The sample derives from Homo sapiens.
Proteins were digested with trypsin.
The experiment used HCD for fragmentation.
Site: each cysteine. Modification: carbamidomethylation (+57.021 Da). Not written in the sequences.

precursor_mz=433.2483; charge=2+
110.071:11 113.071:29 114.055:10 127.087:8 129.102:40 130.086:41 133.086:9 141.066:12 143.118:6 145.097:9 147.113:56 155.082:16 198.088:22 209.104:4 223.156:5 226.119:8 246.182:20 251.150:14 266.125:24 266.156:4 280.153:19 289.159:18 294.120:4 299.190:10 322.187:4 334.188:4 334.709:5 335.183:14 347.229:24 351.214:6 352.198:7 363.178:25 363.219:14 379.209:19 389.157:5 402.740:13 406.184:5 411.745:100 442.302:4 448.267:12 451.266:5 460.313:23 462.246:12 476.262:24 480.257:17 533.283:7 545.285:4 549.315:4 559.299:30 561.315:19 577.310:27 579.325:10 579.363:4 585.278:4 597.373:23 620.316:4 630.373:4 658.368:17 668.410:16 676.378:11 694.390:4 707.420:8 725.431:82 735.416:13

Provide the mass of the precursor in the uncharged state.
Multiplying (m/z − 1.00728) by 2 gives a neutral mass of 864.482 Da.

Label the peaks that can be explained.
147.113 = y1 +K, 246.182 = y2 +V, 347.229 = y3 +T, 460.313 = y4 +L, 597.373 = y5 +H, 299.190 = y5²⁺, 668.410 = y6 +A, 334.709 = y6²⁺, 725.431 = y7 +G, 363.219 = y7²⁺, 141.066 = b1 +[Carbamyl]-P, 198.088 = b2 +G, 406.184 = b4 +AH, 620.316 = b6 +LT, 129.102 = y1-H2O, 130.086 = y1-NH3, 442.302 = y4-H2O, 579.363 = y5-H2O, 707.420 = y7-H2O, 113.071 = a1, 209.104 = int AH, 223.156 = int HL-CO, 251.150 = int HL, 266.125 = int GAH, 322.187 = int AHL, 334.188 = int HLT-H2O, 352.198 = int HLT, 379.209 = int GAHL, 451.266 = int HLTV, 110.071 = imm. H

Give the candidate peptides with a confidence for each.
[Carbamyl]-PGAHLTVK [0.99]

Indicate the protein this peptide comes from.
Heterogeneous nuclear ribonucleoprotein A1 (HNRNPA1, P09651), residues 98 to 105; it is shared, with other genes numbering 2.

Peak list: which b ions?
b1, b2, b4 and b6.

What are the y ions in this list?
y1, y2, y3, y4, y5, y6 and y7.